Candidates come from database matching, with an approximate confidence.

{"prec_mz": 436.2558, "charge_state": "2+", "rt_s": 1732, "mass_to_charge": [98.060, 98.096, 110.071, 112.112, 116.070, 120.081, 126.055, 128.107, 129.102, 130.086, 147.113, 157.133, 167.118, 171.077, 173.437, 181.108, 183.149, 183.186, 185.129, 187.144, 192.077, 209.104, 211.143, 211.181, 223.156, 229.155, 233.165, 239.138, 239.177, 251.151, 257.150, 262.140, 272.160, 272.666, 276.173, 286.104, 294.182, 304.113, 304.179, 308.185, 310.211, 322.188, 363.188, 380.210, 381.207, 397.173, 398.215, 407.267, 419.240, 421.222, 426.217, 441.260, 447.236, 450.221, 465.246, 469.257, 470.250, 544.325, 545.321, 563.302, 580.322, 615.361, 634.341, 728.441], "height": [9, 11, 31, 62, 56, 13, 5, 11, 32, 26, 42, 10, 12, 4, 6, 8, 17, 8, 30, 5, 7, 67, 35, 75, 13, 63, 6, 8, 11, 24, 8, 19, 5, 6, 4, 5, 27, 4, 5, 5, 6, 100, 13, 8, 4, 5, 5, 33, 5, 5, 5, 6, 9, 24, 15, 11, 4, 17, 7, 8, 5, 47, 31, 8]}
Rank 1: (+42.01)-TLAHLFK
Assignment confidence: highly likely, 85%
Matched intensity: 48%
Neutral mass: 870.497 Da
Stretches of unproven order: none
Identified fragments:
  110.071 imm. H
  116.070 a1
  120.081 imm. F
  129.102 y1-H2O
  130.086 y1-NH3
  147.113 y1
  229.155 a2
  239.138 b2-H2O
  257.150 b2
  272.666 y4^2
  276.173 y2-H2O
  294.182 y2
  308.185 y5^2
  322.188 LAH internal
  407.267 y3
  447.236 b4-H2O
  465.246 b4
  469.257 AHLF internal
  544.325 y4
  615.361 y5
  728.441 y6

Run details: The specimen is from Fusobacterium nucleatum subsp. nucleatum ATCC 23726. Sample details: strain: ATCC 23726. Digestion protease: trypsin. Fragmentation by HCD; spectra measured on Orbitrap Fusion.